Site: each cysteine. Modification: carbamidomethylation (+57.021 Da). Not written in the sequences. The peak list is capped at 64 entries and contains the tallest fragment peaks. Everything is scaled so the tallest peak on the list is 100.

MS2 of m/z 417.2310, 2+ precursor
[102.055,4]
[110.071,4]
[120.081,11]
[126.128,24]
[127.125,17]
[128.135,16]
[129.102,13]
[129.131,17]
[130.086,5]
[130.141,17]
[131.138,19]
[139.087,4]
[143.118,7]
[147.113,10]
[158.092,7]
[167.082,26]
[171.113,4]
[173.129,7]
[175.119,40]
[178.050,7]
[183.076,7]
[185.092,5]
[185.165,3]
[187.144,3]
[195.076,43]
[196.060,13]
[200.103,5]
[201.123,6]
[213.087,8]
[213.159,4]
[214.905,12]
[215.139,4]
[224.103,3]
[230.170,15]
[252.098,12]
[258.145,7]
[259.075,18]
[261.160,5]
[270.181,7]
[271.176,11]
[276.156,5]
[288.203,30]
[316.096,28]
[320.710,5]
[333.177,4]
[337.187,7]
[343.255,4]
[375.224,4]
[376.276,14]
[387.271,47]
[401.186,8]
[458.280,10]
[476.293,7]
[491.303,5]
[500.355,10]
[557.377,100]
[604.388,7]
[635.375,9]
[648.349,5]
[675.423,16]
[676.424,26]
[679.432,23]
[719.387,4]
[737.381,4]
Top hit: (ac)-M(ox)SGIVLR (confidence 99%)
PTMs: acetylation on the N-terminus and oxidation on M1
Chemical formula: C35H64N10O11S
Calculated mass: 832.4477 Da
Error: -0.3 ppm
Explained intensity: 37%
Bonds covered: 5 of 6
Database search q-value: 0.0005
Precursor neutral mass: 832.447 Da
What each peak is:
[102.055,4] n/a
[110.071,4] n/a
[120.081,11] n/a
[126.128,24] n/a
[127.125,17] n/a
[128.135,16] n/a
[129.102,13] n/a
[129.131,17] n/a
[130.086,5] n/a
[130.141,17] n/a
[131.138,19] n/a
[139.087,4] n/a
[143.118,7] n/a
[147.113,10] n/a
[158.092,7] y1-NH3
[167.082,26] n/a
[171.113,4] n/a
[173.129,7] n/a
[175.119,40] y1
[178.050,7] n/a
[183.076,7] n/a
[185.092,5] n/a
[185.165,3] n/a
[187.144,3] n/a
[195.076,43] n/a
[196.060,13] n/a
[200.103,5] n/a
[201.123,6] n/a
[213.087,8] b2-CH4SO
[213.159,4] n/a
[214.905,12] n/a
[215.139,4] n/a
[224.103,3] n/a
[230.170,15] n/a
[252.098,12] n/a
[258.145,7] internal SGI
[259.075,18] b2-H2O
[261.160,5] n/a
[270.181,7] internal GIV
[271.176,11] y2-NH3
[276.156,5] n/a
[288.203,30] y2
[316.096,28] b3-H2O
[320.710,5] n/a
[333.177,4] n/a
[337.187,7] n/a
[343.255,4] n/a
[375.224,4] n/a
[376.276,14] n/a
[387.271,47] y3
[401.186,8] n/a
[458.280,10] n/a
[476.293,7] n/a
[491.303,5] n/a
[500.355,10] y4
[557.377,100] y5
[604.388,7] n/a
[635.375,9] n/a
[648.349,5] n/a
[675.423,16] n/a
[676.424,26] n/a
[679.432,23] n/a
[719.387,4] n/a
[737.381,4] n/a

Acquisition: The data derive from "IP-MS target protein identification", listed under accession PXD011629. The sample: material: SDS-PAGE gel band of immunoprecipitate; treatment: immunoprecipitation with monoclonal antibody; extract: antibody pull-down, in-gel digest. Protein cleavage by trypsin. The technique used to fragment the peptides was HCD.